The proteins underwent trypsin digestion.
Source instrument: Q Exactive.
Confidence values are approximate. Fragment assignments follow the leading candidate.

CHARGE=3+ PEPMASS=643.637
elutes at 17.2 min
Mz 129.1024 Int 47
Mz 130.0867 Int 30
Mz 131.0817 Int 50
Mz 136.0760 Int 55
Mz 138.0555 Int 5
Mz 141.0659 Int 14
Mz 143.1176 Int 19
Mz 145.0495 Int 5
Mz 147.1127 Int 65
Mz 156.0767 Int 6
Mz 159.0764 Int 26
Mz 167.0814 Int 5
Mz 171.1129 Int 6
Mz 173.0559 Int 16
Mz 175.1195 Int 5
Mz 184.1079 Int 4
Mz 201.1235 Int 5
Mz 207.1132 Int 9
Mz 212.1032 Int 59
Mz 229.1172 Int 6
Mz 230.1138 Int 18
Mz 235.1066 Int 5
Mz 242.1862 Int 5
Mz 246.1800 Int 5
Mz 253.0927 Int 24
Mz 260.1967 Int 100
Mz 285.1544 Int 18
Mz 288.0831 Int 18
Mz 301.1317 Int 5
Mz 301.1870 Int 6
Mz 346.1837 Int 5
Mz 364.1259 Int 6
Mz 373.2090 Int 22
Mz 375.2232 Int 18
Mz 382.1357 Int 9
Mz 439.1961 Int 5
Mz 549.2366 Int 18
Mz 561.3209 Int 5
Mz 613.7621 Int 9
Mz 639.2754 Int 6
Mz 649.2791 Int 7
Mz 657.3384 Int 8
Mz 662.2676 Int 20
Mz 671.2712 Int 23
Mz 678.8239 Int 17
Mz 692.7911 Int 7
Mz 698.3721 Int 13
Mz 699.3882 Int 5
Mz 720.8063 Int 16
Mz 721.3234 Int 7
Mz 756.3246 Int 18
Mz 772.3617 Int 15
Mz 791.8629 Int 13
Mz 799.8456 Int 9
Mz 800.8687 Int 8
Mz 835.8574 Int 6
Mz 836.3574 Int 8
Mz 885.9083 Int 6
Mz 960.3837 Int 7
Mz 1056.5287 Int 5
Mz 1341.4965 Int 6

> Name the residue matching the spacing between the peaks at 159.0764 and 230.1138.
Delta = 71.0374; match: alanine (A) (residue mass 71.0371).

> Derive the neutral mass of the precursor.
1927.889 Da, from (m/z − 1.00728) × 3.

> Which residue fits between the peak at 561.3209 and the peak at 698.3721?
Peak-to-peak difference 137.0512; matches histidine (H), residue mass 137.0589.

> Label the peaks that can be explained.
129.10 [y(1)-18], 130.09 [y(1)-17], 131.08 [a(2)], 136.08 [Y immonium], 141.07 [b(2)-18], 143.12 [AV-28 internal], 147.11 [y(1)], 159.08 [b(2)], 171.11 [AV internal], 201.12 [VE-28 internal], 212.10 [b(3)-18], 229.12 [VE internal], 230.11 [b(3)], 242.19 [y(2)-18], 253.09 [DH internal], 260.20 [y(2)], 301.13 [HY internal], 364.13 [EDH-18 internal], 375.22 [y(3)], 382.14 [EDH internal], 439.20 [DHSV internal], 561.32 [y(5)], 678.82 [y(11)^2+], 698.37 [y(6)], 791.86 [y(13)-18^2+], 800.87 [y(13)^2+], 885.91 [y(15)^2+], 1056.53 [y(9)]

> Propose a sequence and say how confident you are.
- ASAVEDHYKDDHSVDIK | 99%

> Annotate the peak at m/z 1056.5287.
The ion y(9) gives the peak at m/z 1056.5287; it corresponds to the last 9 residues (KDDHSVDIK), charge 1+.

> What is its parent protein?
GPI anchored protein, putative (AFUA_4G09600, Q4WPK6, Aspergillus fumigatus), residues 524 to 540.

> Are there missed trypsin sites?
It contains 1, located after K9.